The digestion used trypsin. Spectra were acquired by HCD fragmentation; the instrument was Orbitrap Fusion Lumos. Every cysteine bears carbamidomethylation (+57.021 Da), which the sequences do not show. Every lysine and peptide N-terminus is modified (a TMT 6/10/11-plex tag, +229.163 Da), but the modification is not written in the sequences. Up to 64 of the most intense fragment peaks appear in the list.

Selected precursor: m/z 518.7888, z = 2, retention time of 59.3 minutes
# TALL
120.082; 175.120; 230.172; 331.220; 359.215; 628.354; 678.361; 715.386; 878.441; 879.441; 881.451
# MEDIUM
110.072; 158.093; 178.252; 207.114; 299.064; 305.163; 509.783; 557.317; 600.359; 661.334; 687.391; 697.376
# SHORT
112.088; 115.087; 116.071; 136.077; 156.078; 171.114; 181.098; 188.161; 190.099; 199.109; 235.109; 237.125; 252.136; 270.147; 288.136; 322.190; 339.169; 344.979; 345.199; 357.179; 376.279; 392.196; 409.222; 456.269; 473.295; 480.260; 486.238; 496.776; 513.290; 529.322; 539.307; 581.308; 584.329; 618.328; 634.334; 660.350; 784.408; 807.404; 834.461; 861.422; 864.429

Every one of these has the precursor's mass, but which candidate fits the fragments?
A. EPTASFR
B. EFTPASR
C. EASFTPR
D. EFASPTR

Option A.

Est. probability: 99%
Assignments: 678.361 -> y6 | 359.215 -> b1 | 230.172 -> tag ion | 175.120 -> y1 | 331.220 -> a1 | 715.386 -> b5 | 120.082 -> Imm-F | 628.354 -> b4 | 305.163 -> y2-17 | 557.317 -> b3 | 158.093 -> y1-17 | 697.376 -> b5-18 | 661.334 -> y6-17 | 207.114 -> int(SF-28) | 600.359 -> a4 | 509.783 -> precursor-18^2 | 687.391 -> a5 | 252.136 -> int(PTA-18) | 199.109 -> int(PT) | 357.179 -> int(PTAS) | 392.196 -> y3-17 | 181.098 -> int(PT-18) | 539.307 -> b3-18 | 270.147 -> int(PTA) | 581.308 -> y5 | 529.322 -> a3 | 235.109 -> int(SF) | 409.222 -> y3 | 322.190 -> y2 | 171.114 -> int(PT-28) | 660.350 -> y6-18 | 480.260 -> y4 | 112.088 -> Imm-R-17 | 456.269 -> b2